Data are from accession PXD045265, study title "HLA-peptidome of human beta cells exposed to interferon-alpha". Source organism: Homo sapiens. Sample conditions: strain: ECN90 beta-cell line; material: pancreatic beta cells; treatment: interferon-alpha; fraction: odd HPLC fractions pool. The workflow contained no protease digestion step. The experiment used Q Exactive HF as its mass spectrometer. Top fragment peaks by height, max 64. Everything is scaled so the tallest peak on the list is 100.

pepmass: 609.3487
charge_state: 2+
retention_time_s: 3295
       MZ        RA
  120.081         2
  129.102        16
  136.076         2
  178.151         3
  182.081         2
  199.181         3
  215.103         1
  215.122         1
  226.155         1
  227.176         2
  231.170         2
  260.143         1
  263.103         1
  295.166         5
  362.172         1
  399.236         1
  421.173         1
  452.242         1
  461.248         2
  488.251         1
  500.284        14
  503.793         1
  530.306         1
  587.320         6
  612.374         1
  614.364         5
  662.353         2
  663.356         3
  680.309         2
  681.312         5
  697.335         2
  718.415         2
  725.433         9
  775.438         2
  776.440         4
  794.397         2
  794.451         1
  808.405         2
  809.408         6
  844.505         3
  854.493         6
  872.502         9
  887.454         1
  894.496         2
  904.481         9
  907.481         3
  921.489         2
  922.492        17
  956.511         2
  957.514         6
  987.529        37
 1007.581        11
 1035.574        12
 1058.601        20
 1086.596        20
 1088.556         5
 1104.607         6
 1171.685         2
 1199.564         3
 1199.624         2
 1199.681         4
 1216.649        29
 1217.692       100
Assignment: RELTPKFDVI, probability 0.99
Modified residues: none
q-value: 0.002
Protein match: N(6)-adenosine-methyltransferase non-catalytic subunit METTL14 (METTL14, Q9HCE5)
Residues: 180-189
Protein's organism: Homo sapiens
Peak assignments: 231.170 y2, 718.415 y6, 399.236 b3, 500.284 b4, 725.433 b6, 872.502 b7, 987.529 b8, 1086.596 b9, 854.493 b7-H2O, 844.505 a7, 1058.601 a9, 1217.692 parent, 362.172 internal FDV, 488.251 internal PKFD, 587.320 internal PKFDV, 120.081 imm(F)
Further peaks fit a co-eluting peptide: KMYDAAKLLY/2 at m/z 608.33, with 182.081 y1, 260.143 b2, 295.166 y2, 680.309 b6, 808.405 b7, 921.489 b8, 956.511 y8